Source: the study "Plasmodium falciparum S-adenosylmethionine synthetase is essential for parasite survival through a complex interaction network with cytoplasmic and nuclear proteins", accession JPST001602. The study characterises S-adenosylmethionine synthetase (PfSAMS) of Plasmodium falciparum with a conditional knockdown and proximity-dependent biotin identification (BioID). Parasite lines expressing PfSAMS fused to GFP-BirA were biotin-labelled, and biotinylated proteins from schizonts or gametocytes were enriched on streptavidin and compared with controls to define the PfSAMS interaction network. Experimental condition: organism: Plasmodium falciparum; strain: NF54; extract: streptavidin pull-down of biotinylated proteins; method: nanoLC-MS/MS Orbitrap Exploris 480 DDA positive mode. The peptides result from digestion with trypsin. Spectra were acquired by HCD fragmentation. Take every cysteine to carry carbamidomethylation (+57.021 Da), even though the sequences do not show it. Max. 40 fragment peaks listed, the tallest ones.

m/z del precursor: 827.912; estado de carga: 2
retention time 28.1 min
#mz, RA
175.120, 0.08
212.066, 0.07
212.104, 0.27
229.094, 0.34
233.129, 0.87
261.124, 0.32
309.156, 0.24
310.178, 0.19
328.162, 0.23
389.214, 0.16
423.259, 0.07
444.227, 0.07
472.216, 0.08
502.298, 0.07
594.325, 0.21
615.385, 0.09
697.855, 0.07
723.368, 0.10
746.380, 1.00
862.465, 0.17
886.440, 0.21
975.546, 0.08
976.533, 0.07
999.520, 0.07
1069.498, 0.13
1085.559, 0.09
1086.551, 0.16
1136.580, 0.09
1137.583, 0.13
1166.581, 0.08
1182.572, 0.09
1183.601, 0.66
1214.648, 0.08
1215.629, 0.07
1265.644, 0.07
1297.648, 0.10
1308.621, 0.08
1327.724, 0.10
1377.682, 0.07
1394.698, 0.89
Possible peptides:
#1 YPPNPSLYEGNLYK (prob. 99%)
Calculated mass: 1653.8039 Da
Backbone bonds with an ion: 11 of 13
Residues the ladder does not order: G10-N11, Y13-K14
Identified fragments: 212.104 -> internal PN | 233.129 -> a2 | 261.124 -> b2 | 309.156 -> internal PPN | 310.178 -> y2 | 423.259 -> y3 | 444.227 -> a4 | 472.216 -> b4 | 594.325 -> y5 | 697.855 -> y12^2+ | 723.368 -> y6 | 746.380 -> y13^2+ | 886.440 -> y7 | 999.520 -> y8 | 1086.551 -> y9 | 1166.581 -> y10-17 | 1183.601 -> y10 | 1297.648 -> y11 | 1377.682 -> y12-17 | 1394.698 -> y12